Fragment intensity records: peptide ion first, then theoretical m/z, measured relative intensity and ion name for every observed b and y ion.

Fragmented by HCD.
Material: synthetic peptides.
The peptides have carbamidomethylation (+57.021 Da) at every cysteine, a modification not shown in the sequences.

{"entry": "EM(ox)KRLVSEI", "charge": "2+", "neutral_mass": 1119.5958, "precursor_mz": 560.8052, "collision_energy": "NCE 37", "data": [[132.102, 100, "y1"], [261.145, 11, "y2"], [277.085, 8, "b2"], [348.177, 17, "y3"], [430.737, 8, "b7++"], [495.258, 19, "b8++"], [496.284, 11, "y8++"], [561.281, 21, "b4"], [674.365, 18, "b5"], [716.430, 37, "y6"], [773.434, 43, "b6"], [844.525, 69, "y7"], [860.466, 18, "b7"], [989.508, 30, "b8"]]}

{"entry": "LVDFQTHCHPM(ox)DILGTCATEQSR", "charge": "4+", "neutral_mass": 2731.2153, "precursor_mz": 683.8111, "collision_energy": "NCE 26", "data": [[175.119, 4, "y1"], [213.160, 11, "b2"], [262.151, 7, "y2"], [310.654, 17, "y5++"], [346.172, 3, "y6++"], [390.210, 28, "y3"], [426.187, 10, "y7++"], [519.252, 55, "y4"], [575.269, 6, "b14+++"], [603.314, 4, "b5"], [620.300, 100, "y5"], [627.959, 12, "b16+++"], [691.337, 73, "y6"], [749.316, 26, "b12++"], [805.858, 53, "b13++"], [851.368, 19, "y7"], [862.400, 62, "b14++"], [890.911, 71, "b15++"], [941.435, 33, "b16++"], [1021.450, 15, "b17++"], [1056.969, 14, "b18++"], [1138.510, 11, "b9"]]}

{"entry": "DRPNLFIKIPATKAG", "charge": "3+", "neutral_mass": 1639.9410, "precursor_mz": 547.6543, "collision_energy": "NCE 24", "data": [[147.076, 6, "y2"], [272.658, 15, "y6++"], [275.171, 4, "y3"], [329.200, 9, "y7++"], [372.195, 6, "b6++"], [376.219, 2, "y4"], [393.248, 6, "y8++"], [428.737, 2, "b7++"], [447.256, 2, "y5"], [492.785, 4, "b8++"], [544.309, 100, "y6"], [549.327, 92, "b9++"], [596.315, 13, "b5"], [633.372, 6, "b11++"], [657.393, 15, "y7"], [683.896, 19, "b12++"], [743.383, 17, "b6"], [747.943, 13, "b13++"], [785.488, 6, "y8"], [856.468, 30, "b7"], [898.572, 2, "y9"], [984.562, 11, "b8"], [1097.647, 4, "b9"]]}

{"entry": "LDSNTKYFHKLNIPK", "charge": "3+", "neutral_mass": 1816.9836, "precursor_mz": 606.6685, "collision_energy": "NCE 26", "data": [[147.113, 14, "y1"], [229.118, 43, "b2"], [244.166, 67, "y2"], [316.150, 5, "b3"], [356.739, 9, "y6++"], [357.250, 5, "y3"], [425.269, 10, "y7++"], [471.293, 5, "y4"], [498.803, 5, "y8++"], [553.767, 8, "b9++"], [580.335, 14, "y9++"], [584.377, 18, "y5"], [617.814, 22, "b10++"], [644.382, 10, "y10++"], [674.356, 10, "b11++"], [694.906, 16, "y11++"], [712.472, 18, "y6"], [731.378, 18, "b12++"], [751.928, 18, "y12++"], [787.920, 47, "b13++"], [795.444, 100, "y13++"], [822.399, 3, "b7"], [836.446, 5, "b14++"], [849.531, 8, "y7"], [852.957, 84, "y14++"], [969.468, 5, "b8"], [1106.526, 3, "b9"]]}

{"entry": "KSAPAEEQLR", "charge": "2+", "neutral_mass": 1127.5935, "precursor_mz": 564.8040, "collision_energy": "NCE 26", "data": [[175.119, 7, "y1"], [216.134, 10, "b2"], [287.171, 24, "b3"], [416.262, 5, "y3"], [421.722, 27, "y7++"], [457.241, 26, "y8++"], [500.757, 2, "y9++"], [545.304, 8, "y4"], [584.304, 4, "b6"], [674.347, 6, "y5"], [745.384, 8, "y6"], [841.405, 3, "b8"], [842.437, 100, "y7"], [913.474, 38, "y8"], [954.489, 4, "b9"], [1000.506, 84, "y9"]]}

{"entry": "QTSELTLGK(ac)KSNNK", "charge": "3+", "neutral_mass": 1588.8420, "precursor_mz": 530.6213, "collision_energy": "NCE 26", "data": [[147.113, 6, "y1"], [230.114, 6, "b2"], [261.156, 2, "y2"], [295.666, 3, "y5++"], [380.719, 4, "y6++"], [409.230, 21, "y7++"], [462.231, 7, "y4"], [465.772, 24, "y8++"], [516.296, 89, "y9++"], [572.838, 100, "y10++"], [590.326, 7, "y5"], [637.359, 36, "y11++"], [680.875, 83, "y12++"], [722.376, 6, "b13++"], [731.399, 23, "y13++"], [760.431, 3, "y6"], [817.453, 15, "y7"], [930.537, 4, "y8"], [1031.584, 1, "y9"]]}

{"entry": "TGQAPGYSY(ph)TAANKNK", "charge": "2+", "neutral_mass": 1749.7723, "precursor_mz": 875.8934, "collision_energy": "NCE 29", "data": [[147.113, 1, "y1"], [159.076, 2, "b2"], [261.156, 6, "y2"], [287.135, 32, "b3"], [358.172, 24, "b4"], [389.251, 3, "y3"], [455.225, 2, "b5"], [503.294, 5, "y4"], [512.246, 1, "b6"], [574.331, 4, "y5"], [620.274, 2, "y10++"], [645.368, 4, "y6"], [648.785, 3, "y11++"], [675.310, 4, "b7"], [697.311, 100, "y12++"], [732.830, 26, "y13++"], [746.416, 3, "y7"], [762.342, 1, "b8"], [825.370, 2, "y15++"], [989.445, 5, "y8"], [1005.371, 2, "b9"], [1076.477, 11, "y9"], [1239.541, 5, "y10"], [1248.493, 1, "b12"], [1296.562, 9, "y11"], [1393.615, 53, "y12"], [1464.652, 3, "y13"]]}

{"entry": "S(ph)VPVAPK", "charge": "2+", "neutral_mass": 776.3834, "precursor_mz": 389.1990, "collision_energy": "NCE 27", "data": [[147.113, 2, "y1"], [244.166, 17, "y2"], [256.166, 100, "y5++"], [267.074, 2, "b2"], [315.203, 12, "y3"], [414.271, 5, "y4"], [511.324, 71, "y5"]]}

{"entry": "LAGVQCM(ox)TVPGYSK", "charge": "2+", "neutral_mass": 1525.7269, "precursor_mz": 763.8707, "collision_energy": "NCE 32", "data": [[147.113, 3, "y1"], [185.128, 9, "b2"], [234.145, 11, "y2"], [242.150, 18, "b3"], [341.218, 4, "b4"], [397.208, 4, "y3"], [454.230, 6, "y4"], [469.277, 2, "b5"], [529.736, 2, "y9++"], [551.282, 100, "y5"], [593.765, 2, "y10++"], [650.351, 6, "y6"], [751.398, 5, "y7"], [877.391, 1, "b8"], [898.434, 4, "y8"], [976.459, 1, "b9"], [1058.464, 8, "y9"], [1186.523, 5, "y10"], [1342.613, 2, "y12"]]}

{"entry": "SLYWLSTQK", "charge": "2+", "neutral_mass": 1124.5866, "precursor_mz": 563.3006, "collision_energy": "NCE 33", "data": [[147.113, 19, "y1"], [201.123, 49, "b2"], [275.171, 14, "y2"], [364.187, 17, "b3"], [376.219, 25, "y3"], [381.711, 3, "y6++"], [463.251, 73, "y4"], [550.266, 6, "b4"], [576.335, 100, "y5"], [663.350, 3, "b5"], [762.414, 97, "y6"], [925.478, 86, "y7"]]}